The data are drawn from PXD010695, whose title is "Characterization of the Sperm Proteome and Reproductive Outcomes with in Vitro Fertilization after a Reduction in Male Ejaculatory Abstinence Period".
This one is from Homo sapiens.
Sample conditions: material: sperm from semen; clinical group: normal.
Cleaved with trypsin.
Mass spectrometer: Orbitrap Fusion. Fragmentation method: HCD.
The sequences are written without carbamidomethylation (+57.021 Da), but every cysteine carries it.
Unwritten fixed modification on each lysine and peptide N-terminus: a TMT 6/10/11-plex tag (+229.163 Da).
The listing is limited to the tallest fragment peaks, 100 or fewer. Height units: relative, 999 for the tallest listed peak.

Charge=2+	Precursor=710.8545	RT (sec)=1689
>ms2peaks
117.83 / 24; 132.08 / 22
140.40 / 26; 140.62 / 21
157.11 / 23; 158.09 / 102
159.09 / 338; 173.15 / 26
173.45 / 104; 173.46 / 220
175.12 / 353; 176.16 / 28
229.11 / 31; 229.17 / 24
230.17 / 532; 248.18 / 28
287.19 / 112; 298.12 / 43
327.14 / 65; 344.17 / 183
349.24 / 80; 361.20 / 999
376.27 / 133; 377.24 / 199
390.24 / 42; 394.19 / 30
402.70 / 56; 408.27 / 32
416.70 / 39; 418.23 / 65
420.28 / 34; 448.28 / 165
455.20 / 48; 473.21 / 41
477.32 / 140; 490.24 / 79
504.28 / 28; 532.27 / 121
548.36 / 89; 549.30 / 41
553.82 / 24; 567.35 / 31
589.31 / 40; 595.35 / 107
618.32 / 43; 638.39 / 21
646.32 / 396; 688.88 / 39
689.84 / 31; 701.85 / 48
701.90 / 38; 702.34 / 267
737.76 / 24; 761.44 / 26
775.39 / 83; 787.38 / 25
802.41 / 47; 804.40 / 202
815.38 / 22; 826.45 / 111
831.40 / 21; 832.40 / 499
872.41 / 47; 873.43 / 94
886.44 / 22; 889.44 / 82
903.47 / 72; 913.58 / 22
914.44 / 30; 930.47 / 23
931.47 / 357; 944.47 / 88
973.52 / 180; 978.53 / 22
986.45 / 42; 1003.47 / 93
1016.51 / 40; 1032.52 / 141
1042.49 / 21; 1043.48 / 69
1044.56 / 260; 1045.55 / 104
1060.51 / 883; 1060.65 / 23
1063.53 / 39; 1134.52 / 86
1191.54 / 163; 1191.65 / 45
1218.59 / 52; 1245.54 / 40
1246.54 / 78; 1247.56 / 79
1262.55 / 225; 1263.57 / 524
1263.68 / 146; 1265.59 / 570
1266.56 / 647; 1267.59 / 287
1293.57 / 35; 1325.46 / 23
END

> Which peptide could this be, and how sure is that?
GMNNWVEWR
Posterior probability: 0.99

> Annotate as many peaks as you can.
157.11 is y1-H2O, 158.09 is y1-NH3, 159.09 is W immonium, 175.12 is y1, 230.17 is cleaved tag, 287.19 is b1, 344.17 is y2-NH3, 361.20 is y2, 390.24 is a2, 418.23 is b2, 473.21 is y3-NH3, 490.24 is y3, 504.28 is a3, 532.27 is b3, 589.31 is y4, 618.32 is a4, 646.32 is b4, 701.85 is prec-H2O²⁺, 702.34 is prec-NH3²⁺, 775.39 is y5, 804.40 is a5, 832.40 is b5, 872.41 is y6-NH3, 889.44 is y6, 903.47 is a6, 914.44 is b6-NH3, 931.47 is b6, 986.45 is y7-NH3, 1003.47 is y7, 1032.52 is a7, 1043.48 is b7-NH3, 1060.51 is b7, 1134.52 is y8
Looks chimeric with: FAFDYATK [z=2] - 376.27 is y1, 448.28 is b2, 477.32 is y2, 548.36 is y3, 595.35 is b3, 826.45 is y5, 873.43 is b5, 944.47 is b6, 973.52 is y6, 1044.56 is y7